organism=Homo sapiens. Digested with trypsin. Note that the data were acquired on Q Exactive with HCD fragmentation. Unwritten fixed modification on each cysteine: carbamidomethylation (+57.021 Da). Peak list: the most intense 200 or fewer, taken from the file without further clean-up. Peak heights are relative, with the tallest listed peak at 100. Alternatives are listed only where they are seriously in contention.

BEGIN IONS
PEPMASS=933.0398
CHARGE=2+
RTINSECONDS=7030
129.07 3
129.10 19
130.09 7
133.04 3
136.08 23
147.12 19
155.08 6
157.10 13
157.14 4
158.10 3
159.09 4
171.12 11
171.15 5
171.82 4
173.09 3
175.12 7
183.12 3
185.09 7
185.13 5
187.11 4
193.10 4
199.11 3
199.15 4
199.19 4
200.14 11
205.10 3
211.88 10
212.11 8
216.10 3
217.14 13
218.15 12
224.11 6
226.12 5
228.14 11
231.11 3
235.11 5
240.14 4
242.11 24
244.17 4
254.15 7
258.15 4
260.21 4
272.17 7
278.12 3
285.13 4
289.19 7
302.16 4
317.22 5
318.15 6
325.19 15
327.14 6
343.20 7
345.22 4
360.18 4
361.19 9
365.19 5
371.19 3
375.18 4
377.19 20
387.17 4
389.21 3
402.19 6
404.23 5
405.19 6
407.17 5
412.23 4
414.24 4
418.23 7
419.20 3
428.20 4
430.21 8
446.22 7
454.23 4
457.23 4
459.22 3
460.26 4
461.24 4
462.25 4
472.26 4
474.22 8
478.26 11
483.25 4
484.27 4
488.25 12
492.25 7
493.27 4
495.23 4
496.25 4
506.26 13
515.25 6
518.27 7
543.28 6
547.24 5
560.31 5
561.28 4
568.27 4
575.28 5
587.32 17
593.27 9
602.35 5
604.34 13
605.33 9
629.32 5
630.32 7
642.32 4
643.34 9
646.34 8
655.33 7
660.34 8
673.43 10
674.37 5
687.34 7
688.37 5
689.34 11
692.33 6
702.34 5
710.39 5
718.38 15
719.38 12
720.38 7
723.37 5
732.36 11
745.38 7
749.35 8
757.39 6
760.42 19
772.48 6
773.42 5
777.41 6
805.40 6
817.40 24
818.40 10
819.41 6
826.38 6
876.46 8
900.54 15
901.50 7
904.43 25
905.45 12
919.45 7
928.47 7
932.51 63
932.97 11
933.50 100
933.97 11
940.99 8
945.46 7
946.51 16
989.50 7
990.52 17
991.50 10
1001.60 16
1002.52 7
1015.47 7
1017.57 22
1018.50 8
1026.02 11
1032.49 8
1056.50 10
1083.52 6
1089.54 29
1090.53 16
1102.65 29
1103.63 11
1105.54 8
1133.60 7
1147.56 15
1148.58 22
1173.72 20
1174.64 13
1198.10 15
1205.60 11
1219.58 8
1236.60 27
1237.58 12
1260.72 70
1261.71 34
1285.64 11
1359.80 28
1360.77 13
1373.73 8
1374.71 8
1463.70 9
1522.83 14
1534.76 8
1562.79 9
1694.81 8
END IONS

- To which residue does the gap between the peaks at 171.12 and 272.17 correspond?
  Taking the difference yields 101.05, in agreement with threonine (T), residue mass 101.05.

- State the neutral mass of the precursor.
  It comes to 1864.065 Da, via (m/z − 1.00728) × 2.

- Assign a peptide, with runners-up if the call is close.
  LGTAYVSATTGAVATALGLK - firm

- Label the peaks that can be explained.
  y1-H2O = 129.10, y1-NH3 = 130.09, immonium Y = 136.08, y1 = 147.12, b2 = 171.12, internal-GAV = 228.14, b3-H2O = 254.15, b3 = 272.17, y3 = 317.22, b4-H2O = 325.19, b4 = 343.20, b5-H2O = 488.25, b5 = 506.26, b6-H2O = 587.32, b6 = 605.33, y7 = 673.43, b7-H2O = 674.37, b8-H2O = 745.38, y10 = 900.54, y11 = 1001.60, y12 = 1102.65, y14 = 1260.72, y15 = 1359.80, y16 = 1522.83

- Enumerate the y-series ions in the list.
  y1, y3, y7, y10, y11, y12, y14, y15 and y16.

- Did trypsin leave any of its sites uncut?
  Missed sites: 0.

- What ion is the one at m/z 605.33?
  m/z: 605.33 | Ion: b6 | Description: the first 6 residues (LGTAYV), charge 1+

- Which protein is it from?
  Sideroflexin-3 (SFXN3, Q9BWM7), residues 146 to 165.